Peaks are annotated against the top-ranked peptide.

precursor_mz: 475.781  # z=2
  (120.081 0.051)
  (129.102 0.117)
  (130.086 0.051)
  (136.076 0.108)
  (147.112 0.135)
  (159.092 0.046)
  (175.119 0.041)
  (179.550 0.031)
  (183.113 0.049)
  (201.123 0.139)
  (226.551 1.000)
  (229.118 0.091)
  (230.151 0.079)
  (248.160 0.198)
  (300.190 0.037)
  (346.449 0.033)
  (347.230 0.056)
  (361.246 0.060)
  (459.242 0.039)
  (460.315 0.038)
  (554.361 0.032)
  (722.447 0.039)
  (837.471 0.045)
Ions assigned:
ion	m/z
y1 +K	147.112
y3 +SL	347.230
y4 +L	460.315
y6 +YV	722.447
y7 +D	837.471
b2 +LD	229.118
y1-H2O	129.102
y1-NH3	130.086
a2	201.123
internal-VLS	300.190
Imm-Y	136.076
Possible sequences: {"LDYVLSLK": "confident, 99%"}
Mods: none
Molecular formula: C45H75N9O13
Theoretical neutral mass: 949.5484 Da
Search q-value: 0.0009
Observed mass: 949.547 Da

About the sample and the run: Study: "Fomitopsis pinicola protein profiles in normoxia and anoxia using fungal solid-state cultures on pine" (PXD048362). The material is from Fomitopsis pinicola. Enzyme used for proteolysis: trypsin. Measurements were performed with Orbitrap Exploris 480 as the instrument.